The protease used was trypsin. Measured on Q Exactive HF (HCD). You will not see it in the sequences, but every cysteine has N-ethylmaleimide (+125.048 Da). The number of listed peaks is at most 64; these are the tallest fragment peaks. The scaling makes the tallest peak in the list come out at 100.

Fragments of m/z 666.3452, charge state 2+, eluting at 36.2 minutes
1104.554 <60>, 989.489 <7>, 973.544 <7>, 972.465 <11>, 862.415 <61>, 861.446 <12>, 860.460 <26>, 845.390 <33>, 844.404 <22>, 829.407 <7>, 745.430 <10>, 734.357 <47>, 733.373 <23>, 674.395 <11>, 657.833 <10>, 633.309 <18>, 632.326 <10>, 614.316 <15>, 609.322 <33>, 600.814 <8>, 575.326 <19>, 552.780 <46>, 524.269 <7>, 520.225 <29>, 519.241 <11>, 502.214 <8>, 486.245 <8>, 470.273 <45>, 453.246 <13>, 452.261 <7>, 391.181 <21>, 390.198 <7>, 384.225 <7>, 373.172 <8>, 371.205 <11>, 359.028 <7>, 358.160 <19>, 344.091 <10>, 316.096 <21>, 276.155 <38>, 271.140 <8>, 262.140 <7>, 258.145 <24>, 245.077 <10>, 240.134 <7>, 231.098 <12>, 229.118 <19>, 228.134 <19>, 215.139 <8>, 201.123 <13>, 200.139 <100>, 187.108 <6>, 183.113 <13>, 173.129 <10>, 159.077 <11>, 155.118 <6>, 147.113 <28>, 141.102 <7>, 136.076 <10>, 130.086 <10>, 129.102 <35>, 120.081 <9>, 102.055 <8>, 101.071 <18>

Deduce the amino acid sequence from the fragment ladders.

At charge 2+, a precursor m/z of 666.3452 gives a neutral mass of 1330.676 Da.

Start at 19.018 (water plus a proton) and follow the y series from the C-terminus:
y1 147.113: +128.095 = K
y2 276.155: +129.042 = E
y3 391.181: +115.026 = D
y4 520.225: +129.044 = E
y5 633.309: +113.084 = L/I
y6 734.357: +101.048 = T
y7 862.415: +128.058 = Q
y ion 1104.554: +242.139 = a gap that may be E + L/I, or K + N (this step gives no order)
MH+ minus the last y ion: 227.13 = a gap that may be A + R, or L/I + N, or Q + V (this step gives no order)

Here is the b series, read from the N-terminus and starting from a proton (1.007):
b2 228.134: +227.127 = a gap that may be A + R, or L/I + N, or Q + V (this step gives no order)
b ion 470.273: +242.139 = a gap that may be E + L/I, or K + N (this step gives no order)

What the steps support is [227.127][242.139]QTLEDEK; they leave the rest open. Any L could be I.

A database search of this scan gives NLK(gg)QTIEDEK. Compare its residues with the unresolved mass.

227.127 Da is NL, whose residues add up to 227.127.
242.139 Da is K(gg), whose residues add up to 242.138.
Calculated mass 1330.673 Da; observed 1330.676 Da.

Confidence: confident
What each peak is:
147.11  y1+
276.16  y2+
391.18  y3+
520.23  y4+
633.31  y5+
734.36  y6+
862.42  y7+
1104.55  y8+
552.78  y8++
609.32  y9++
228.13  b2+
470.27  b3+
129.10  y1-H2O+
130.09  y1-NH3+
258.15  y2-H2O+
373.17  y3-H2O+
502.21  y4-H2O+
844.40  y7-H2O+
845.39  y7-NH3+
600.81  y9-NH3++
452.26  b3-H2O+
453.25  b3-NH3+
200.14  a2+
657.83  p-NH3++
215.14  int. TI
245.08  int. ED
358.16  int. IED
371.21  int. K(gg)Q
101.07  imm. Q
102.06  imm. E